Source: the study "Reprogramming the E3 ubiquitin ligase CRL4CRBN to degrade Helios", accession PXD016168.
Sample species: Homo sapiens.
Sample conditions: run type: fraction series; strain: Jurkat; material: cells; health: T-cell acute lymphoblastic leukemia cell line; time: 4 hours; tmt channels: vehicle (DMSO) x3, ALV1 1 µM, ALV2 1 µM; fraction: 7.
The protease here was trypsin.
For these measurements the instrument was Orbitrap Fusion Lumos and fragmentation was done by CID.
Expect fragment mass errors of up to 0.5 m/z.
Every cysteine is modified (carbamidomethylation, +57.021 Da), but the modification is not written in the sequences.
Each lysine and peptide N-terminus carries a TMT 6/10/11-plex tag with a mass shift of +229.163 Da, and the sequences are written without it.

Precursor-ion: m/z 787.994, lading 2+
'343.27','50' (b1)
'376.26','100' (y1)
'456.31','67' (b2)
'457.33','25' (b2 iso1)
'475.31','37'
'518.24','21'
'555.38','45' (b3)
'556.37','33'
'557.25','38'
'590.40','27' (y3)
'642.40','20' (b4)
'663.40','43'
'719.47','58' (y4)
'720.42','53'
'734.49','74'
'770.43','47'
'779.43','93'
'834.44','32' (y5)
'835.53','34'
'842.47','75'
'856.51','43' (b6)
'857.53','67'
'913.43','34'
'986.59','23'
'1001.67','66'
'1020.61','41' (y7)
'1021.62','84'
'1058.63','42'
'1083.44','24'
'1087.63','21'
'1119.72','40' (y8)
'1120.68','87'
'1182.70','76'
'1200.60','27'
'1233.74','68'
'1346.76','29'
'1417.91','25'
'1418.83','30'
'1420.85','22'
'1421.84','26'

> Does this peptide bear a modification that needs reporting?
No.

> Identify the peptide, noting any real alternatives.
LIVSVDETIK [99%]